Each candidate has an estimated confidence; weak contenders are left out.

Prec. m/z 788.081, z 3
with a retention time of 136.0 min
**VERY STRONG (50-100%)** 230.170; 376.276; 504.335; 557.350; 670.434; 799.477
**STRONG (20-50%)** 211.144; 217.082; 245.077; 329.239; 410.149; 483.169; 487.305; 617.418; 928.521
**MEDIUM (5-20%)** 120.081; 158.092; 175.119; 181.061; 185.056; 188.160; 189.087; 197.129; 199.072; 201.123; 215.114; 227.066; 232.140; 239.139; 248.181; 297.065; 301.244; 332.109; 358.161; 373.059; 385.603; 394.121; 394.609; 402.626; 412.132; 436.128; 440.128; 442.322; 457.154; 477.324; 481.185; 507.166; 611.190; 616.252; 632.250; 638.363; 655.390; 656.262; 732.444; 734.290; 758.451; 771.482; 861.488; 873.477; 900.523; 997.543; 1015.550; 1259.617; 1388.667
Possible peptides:
* (tmt)-VIDLEESEDEIEDIQK(tmt) (prob. 99%)
Mods: a TMT 6/10/11-plex tag on the N-terminus and a TMT 6/10/11-plex tag on K16
Formula: C96[13C]8H170N20[15N]2O39
Intensity explained: 63%
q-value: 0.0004
Order not fixed by the main ion series: E8-D9
Assigned peaks: 376.276 [y1]; 504.335 [y2]; 617.418 [y3]; 732.444 [y4]; 861.488 [y5]; 329.239 [b1]; 442.322 [b2]; 557.350 [b3]; 670.434 [b4]; 799.477 [b5]; 928.521 [b6]; 1015.550 [b7]; 1259.617 [b9]; 1388.667 [b10]; 487.305 [y2-NH3]; 997.543 [b7-H2O]; 301.244 [a1]; 771.482 [a5]; 900.523 [a6]; 189.087 [int. ES-CO]; 199.072 [int. ES-H2O]; 217.082 [int. ES]; 227.066 [int. ED-H2O]; 245.077 [int. ED]; 332.109 [int. SED]; 358.161 [int. DLE]; 230.170 [tag ion]

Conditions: The sample analysed here came from Arabidopsis thaliana. Digestion protease: trypsin. The measurements were made on Q Exactive.